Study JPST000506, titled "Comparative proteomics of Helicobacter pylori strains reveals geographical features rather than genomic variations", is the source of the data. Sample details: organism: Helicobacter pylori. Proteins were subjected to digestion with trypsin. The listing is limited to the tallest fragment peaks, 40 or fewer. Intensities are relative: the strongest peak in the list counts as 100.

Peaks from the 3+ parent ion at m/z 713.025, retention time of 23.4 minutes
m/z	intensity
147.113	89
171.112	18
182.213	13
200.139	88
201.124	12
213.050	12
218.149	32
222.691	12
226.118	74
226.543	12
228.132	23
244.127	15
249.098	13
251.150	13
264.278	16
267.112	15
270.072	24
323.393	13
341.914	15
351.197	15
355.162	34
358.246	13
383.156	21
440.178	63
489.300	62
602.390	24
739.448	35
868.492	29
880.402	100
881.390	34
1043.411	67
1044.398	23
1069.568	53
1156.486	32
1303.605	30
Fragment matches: 147.113 is y1 | 218.149 is y2 | 489.300 is y5 | 602.390 is y6 | 739.448 is y7 | 868.492 is y8 | 213.050 is b2 | 270.072 is b3 | 383.156 is b4 | 440.178 is b5 | 1043.411 is b10 | 1156.486 is b11 | 200.139 is y2-18 | 201.124 is y2-17 | 355.162 is a4 | 171.112 is internal GI | 228.132 is internal GIG | 244.127 is internal DK | 251.150 is internal HL
Peptide matches: {"DN[Ammonia-loss]GIGMDKNDLIEHLGTIAK": "leaning, 70%", "another sequence or form": "doubtful, 30%"}
Precursor neutral mass: 2136.053 Da